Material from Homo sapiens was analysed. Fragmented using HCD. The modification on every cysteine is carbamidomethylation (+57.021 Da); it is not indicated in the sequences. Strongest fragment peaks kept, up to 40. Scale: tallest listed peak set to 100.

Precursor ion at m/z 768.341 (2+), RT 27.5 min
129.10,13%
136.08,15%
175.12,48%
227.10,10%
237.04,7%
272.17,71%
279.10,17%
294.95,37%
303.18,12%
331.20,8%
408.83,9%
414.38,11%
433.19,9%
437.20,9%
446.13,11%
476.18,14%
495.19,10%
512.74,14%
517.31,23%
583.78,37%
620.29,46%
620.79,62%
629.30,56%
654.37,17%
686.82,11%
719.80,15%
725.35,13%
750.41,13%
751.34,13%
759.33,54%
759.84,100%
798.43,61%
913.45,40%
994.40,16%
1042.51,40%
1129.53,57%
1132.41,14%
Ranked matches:
- YN(+0.98)QSEDGSHTLQR [more likely than not, 80%]
- YN(+0.98)QSEDGSHTIQR [less likely, 20%]
Peak annotations, taking the likeliest candidate: imm Y 136.08 | y1 175.12 | b2 279.10 | y2 303.18 | b4-H2O 476.18 | y9-H2O++ 512.74 | y4 517.31 | y11-H2O++ 620.29 | y11-NH3++ 620.79 | y11++ 629.30 | y5 654.37 | y12++ 686.82 | precursor-H2O++ 759.33 | precursor-NH3++ 759.84 | y7 798.43 | y8 913.45 | y9 1042.51 | y10 1129.53